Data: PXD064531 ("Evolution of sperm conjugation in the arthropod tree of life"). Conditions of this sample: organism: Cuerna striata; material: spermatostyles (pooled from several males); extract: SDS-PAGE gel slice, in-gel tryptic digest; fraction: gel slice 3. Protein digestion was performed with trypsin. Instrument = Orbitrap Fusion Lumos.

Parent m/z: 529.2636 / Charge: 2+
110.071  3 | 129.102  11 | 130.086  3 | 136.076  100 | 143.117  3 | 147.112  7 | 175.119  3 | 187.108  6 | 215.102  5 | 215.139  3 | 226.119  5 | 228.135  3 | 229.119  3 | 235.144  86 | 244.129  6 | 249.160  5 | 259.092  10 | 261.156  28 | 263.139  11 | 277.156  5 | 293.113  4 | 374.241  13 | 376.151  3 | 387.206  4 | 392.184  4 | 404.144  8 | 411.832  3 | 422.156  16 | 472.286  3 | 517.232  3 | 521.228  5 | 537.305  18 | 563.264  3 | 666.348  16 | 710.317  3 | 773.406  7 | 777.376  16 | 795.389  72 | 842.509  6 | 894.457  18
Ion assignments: y1 +K 147.112 | y2 +N 261.156 | y3 +L 374.241 | y4 +Y 537.305 | y5 +E 666.348 | y6 +E 795.389 | y7 +V 894.457 | b2 +YV 263.139 | b3 +E 392.184 | b4 +E 521.228 | y1-H2O 129.102 | y1-NH3 130.086 | y2-NH3 244.129 | y6-H2O 777.376 | a2 235.144 | int(LN) 228.135 | int(VE) 229.119 | int(YL-CO) 249.160 | int(EE) 259.092 | int(YL) 277.156 | int(EY) 293.113 | int(EEY-H2O) 404.144 | int(EEY) 422.156 | imm. Y 136.076
Candidate peptides:
* YVEEYLNK (0.99)
Mods: none | Chemical formula: C49H72N10O16 | Calculated mass: 1056.5128 Da | Precursor mass error: -0.1 ppm | Share of listed intensity explained: 88% | Cleavages seen: 7 of 7 | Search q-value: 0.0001 | Neutral mass: 1056.513 Da | Order taken from the database: none